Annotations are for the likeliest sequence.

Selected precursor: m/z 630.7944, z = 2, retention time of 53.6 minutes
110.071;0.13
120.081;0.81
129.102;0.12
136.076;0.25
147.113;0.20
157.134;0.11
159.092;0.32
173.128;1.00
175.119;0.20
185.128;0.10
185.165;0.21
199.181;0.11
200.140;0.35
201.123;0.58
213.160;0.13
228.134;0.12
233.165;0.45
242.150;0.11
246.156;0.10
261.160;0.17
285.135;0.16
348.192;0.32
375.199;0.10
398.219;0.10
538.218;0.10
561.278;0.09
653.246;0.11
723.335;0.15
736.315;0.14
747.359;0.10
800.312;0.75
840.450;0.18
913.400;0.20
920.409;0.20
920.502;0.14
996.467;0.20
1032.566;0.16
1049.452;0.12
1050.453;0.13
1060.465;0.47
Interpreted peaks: 173.128 a2, 120.081 F immonium, 800.312 y6, 201.123 b2, 1060.465 y8, 233.165 int(IF-CO), 348.192 b3, 913.400 y7, 996.467 y8-CH4SO, 147.113 y1, 261.160 int(IF), 736.315 y6-CH4SO, 129.102 y1-H2O, 653.246 y5, 538.218 y4
Best match: SIFIFDEM[Oxidation]DK (98%)
Calculated monoisotopic mass: 1259.5744 Da; Matched intensity: 59%; Bond coverage: 6 of 9; Observed mass: 1259.574 Da; Order not shown by the fragments: S1-I2, E7-D9

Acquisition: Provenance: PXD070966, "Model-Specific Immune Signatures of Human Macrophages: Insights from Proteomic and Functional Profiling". The analysed material came from Homo sapiens. Sample conditions: material: PBMC-derived macrophages; treatment: untreated; time: 48 h; medium: RPMI-1640 with 5% human serum and M-CSF. Protease for the digest: trypsin. The spectra come from Orbitrap Exploris 480, and fragmentation was by HCD.